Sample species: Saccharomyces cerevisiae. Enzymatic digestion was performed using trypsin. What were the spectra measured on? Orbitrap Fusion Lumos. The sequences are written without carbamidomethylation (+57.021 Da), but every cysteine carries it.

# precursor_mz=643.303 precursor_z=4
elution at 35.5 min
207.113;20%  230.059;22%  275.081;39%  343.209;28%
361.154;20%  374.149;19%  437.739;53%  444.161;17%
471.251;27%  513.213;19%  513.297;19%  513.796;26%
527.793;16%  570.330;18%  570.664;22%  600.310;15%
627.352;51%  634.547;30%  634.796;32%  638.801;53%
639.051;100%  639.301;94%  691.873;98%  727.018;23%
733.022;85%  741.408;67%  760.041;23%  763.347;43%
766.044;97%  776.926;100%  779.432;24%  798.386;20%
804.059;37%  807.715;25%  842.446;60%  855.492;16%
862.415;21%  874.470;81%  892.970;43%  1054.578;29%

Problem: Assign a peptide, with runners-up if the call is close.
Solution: CNVCDHTMAVEIDRGVIQEPAR
Estimated probability: 99%
Other contenders: none

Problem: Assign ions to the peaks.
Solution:
b2	275.081
y3	343.209
b3	374.149
b7^2	444.161
y9^2	513.297
y5	600.310
y11^2	627.352
precursor-H2O^4	638.801
precursor-NH3^4	639.051
precursor-NH3^4+i	639.301
y12^2	691.873
y19^3	733.022
y13^2	741.408
y20^3	766.044
y14^2	776.926
y21^3	804.059
y15^2	842.446
y16^2	892.970

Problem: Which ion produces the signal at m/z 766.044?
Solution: m/z 766.044 = y20^3; the last 20 residues (VCDHTMAVEIDRGVIQEPAR), charge 3+.

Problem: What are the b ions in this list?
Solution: b2, b3 and b7.

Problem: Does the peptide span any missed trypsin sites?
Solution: Uncut after R14; total 1.

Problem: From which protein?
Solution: DNA replication licensing factor MCM4 (MCM4, P30665), residues 349 to 370.